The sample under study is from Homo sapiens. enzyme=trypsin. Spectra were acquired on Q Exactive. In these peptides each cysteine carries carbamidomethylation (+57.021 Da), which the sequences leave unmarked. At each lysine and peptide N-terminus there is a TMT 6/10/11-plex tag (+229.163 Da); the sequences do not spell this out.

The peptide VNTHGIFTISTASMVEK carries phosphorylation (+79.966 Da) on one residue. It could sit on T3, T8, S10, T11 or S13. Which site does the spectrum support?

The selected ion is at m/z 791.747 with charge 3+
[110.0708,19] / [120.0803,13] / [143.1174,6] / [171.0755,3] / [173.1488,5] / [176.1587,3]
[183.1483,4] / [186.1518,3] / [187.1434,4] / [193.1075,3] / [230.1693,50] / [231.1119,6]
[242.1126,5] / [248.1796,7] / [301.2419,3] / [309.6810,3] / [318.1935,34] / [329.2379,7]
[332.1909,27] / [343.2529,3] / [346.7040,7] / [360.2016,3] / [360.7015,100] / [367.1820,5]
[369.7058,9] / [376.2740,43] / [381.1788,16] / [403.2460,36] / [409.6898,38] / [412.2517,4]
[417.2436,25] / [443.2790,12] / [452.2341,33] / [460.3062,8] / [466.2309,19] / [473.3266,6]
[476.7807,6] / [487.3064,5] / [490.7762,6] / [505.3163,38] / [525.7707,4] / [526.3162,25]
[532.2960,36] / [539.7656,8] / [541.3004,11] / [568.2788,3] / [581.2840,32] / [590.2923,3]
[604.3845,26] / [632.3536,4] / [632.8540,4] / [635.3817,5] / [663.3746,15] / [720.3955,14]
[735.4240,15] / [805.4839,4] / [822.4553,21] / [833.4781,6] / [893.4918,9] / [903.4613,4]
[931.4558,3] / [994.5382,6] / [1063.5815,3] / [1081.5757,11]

The modification is located at T3, i.e. VNT(ph)HGIFTISTASMVEK. It is T3, and not T8, that fits b4++ at 381.1788, b5++ at 409.6898 and b6++ at 466.2309. A fit to b4++ at 381.1788, b5++ at 409.6898 and b6++ at 466.2309 is obtained with T3 and not with S10. b4++ at 381.1788, b5++ at 409.6898 and b6++ at 466.2309: consistent with T3, not with T11.

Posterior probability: 0.99
Annotated peaks: 110.07 (imm(H)), 120.08 (imm(F)), 230.17 (whole tag), 301.24 (a1+), 329.24 (b1+), 332.19 (b4-H3PO4++), 360.70 (b5-H3PO4++), 376.27 (y1+), 381.18 (b4++), 409.69 (b5++), 417.24 (b6-H3PO4++), 443.28 (b2+), 466.23 (b6++), 487.31 (y2-H2O+), 490.78 (b7-H3PO4++), 505.32 (y2+), 526.32 (b3-H3PO4+), 539.77 (b7++), 581.28 (b8-H2O++), 590.29 (b8++), 604.38 (y3+), 663.37 (b4-H3PO4+), 720.40 (b5-H3PO4+), 735.42 (y4+), 822.46 (y5+), 833.48 (b6-H3PO4+), 893.49 (y6+), 903.46 (a6+), 931.46 (b6+), 994.54 (y7+), 1081.58 (y8+)